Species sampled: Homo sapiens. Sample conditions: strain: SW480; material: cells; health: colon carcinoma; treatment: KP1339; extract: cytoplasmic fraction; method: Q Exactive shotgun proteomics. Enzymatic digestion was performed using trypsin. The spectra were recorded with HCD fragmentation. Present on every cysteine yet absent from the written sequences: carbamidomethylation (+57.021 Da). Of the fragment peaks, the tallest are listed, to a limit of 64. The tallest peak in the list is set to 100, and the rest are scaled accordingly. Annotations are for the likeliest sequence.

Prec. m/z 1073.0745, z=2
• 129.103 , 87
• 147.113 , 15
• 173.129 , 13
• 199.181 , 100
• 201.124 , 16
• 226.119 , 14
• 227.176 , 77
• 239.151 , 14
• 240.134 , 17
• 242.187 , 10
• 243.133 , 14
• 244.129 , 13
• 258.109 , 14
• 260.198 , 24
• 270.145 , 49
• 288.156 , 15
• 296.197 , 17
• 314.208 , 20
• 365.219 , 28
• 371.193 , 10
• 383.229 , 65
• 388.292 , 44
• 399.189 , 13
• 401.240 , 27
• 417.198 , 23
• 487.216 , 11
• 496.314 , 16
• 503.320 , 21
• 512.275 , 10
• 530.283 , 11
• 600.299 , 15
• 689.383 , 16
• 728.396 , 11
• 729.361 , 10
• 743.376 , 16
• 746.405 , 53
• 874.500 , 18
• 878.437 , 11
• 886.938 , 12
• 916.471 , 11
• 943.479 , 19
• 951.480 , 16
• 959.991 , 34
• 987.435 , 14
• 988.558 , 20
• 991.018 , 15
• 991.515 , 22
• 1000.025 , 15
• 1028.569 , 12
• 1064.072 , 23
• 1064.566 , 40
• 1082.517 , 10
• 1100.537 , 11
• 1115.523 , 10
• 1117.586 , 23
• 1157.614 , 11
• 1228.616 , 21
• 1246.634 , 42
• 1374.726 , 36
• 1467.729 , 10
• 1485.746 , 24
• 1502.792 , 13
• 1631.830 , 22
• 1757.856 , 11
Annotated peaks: y1 147.113; y2 260.198; y3 388.292; y4 503.320; y6 689.383; y7 746.405; y8 874.500; y10 1117.586; y11 1246.634; y12 1374.726; y13 1502.792; y14 1631.830; y16^2+ 916.471; y17^2+ 959.991; b2 227.176; b3 314.208; b4 401.240; b9 1028.569; b10 1157.614; b16 1757.856; b17^2+ 943.479; b18^2+ 1000.025; y1-H2O 129.103; y2-H2O 242.187; y7-H2O 728.396; y11-H2O 1228.616; y13-NH3 1485.746; y13-NH3^2+ 743.376; y17-NH3^2+ 951.480; b3-H2O 296.197; b4-H2O 383.229; b5-H2O 496.314; b18-H2O^2+ 991.018; b18-NH3^2+ 991.515; a2 199.181; precursor-H2O^2+ 1064.072; precursor-NH3^2+ 1064.566; int. IS-CO 173.129; int. IS 201.124; int. IE 243.133; int. DK 244.129; int. EQ 258.109; int. ISS-H2O 270.145; int. ISS 288.156; int. IEQ 371.193; int. SSIE 417.198
Peptide: IISSIEQKEENKGGEDKLK 0.99
Modifications: none | Theoretical neutral mass: 2144.1325 Da | Precursor mass error: +0.9 ppm | Protein match: 14-3-3 protein epsilon (YWHAE, P62258) | Observed mass: 2144.134 Da | Residues whose order the peaks leave open: G14-E15